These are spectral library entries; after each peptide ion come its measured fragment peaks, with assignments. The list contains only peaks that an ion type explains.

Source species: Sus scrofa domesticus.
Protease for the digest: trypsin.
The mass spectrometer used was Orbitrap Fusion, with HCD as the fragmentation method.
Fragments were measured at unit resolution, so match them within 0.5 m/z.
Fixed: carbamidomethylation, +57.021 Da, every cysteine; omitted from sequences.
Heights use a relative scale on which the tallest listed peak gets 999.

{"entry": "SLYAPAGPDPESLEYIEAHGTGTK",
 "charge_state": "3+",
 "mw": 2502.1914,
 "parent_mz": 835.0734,
 "mz_values": [136.03,147.11,173.11,201.18,305.22,364.24,365.24,435.37,463.35,464.34,600.48,601.63,671.53,672.53,690.72,800.66,801.66,816.55,874.16,913.84,922.67,986.86,1026.48,1035.45,1070.90,1076.81,1205.91,1206.94],
 "intensity_values": [999,55,450,438,76,570,71,105,230,47,202,55,225,89,90,268,113,174,44,122,107,41,118,478,46,104,96,72],
 "assignment": ["imm Y","y1+","a2+","b2+","y3+","b3+","b3+ isotope","b4+","y5+","y5+ isotope","y6+","y6+ isotope","y7+","y7+ isotope","y20+++","y8+","y8+ isotope","y15++","y16++","y9+ or y17-H2O++","y17++","y19++","y20-H2O++ or y20-NH3++","y20++","y21++","y10+","y11+","y11+ isotope"]}
Chance of being right: 0.99

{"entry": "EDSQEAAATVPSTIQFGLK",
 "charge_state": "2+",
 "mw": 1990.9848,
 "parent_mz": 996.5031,
 "mz_values": [317.34,442.28,443.23,460.25,464.36,561.45,571.48,592.63,593.60,642.52,643.45,660.50,661.61,705.60,713.52,731.47,784.62,802.58,806.78,885.68,893.83,903.60,972.81,990.82,991.86,1089.96,1090.98,1191.01,1191.97,1262.00,1263.08,1333.16,1334.11,1386.00,1404.17,1405.21],
 "intensity_values": [73,113,31,86,115,29,82,170,38,77,89,84,29,58,84,78,47,42,45,79,30,32,47,999,406,151,89,250,133,190,112,140,59,29,75,43],
 "assignment": ["y3+","b4-H2O+","b4-H2O+ isotope","b4+","y4+","a5+","b5-H2O+","y5+","y5+ isotope","b6-H2O+","b6-NH3+","b6+","b6+ isotope","y6+","b7-H2O+","b7+","b8-H2O+","b8+","y7+","b9-H2O+","y8+","b9+","y9-H2O+","y9+","y9+ isotope","y10+","y10+ isotope","y11+","y11+ isotope","y12+","y12+ isotope","y13+","y13+ isotope","y14-H2O+","y14+","y14+ isotope"]}
Chance of being right: 0.99